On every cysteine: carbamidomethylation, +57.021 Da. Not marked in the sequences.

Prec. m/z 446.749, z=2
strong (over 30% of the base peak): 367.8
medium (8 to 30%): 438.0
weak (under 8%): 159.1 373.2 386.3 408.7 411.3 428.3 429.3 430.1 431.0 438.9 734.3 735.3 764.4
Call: ASIRPSVY - 85%; alternatively something unlisted - 15%
Formula: C40H65N11O12 | Monoisotopic mass: 891.4814 Da | Neutral mass: 891.483 Da | Stretches of unproven order: A1-S2, I3-R4, P5-Y8
Labelled peaks:
  159.1 b2
  367.8 y6^2
  428.3 b4
  438.0 precursor-18^2
  734.3 y6
  735.3 y6 iso1

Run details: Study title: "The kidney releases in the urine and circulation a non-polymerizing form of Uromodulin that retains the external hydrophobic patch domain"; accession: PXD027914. Derived from Homo sapiens. Sample conditions: method: Orbitrap Fusion Lumos, chymotrypsin digest, CID. The protease used was chymotrypsin. The data were collected using CID fragmentation. Fragment masses are of low resolution, good to about 0.5 m/z.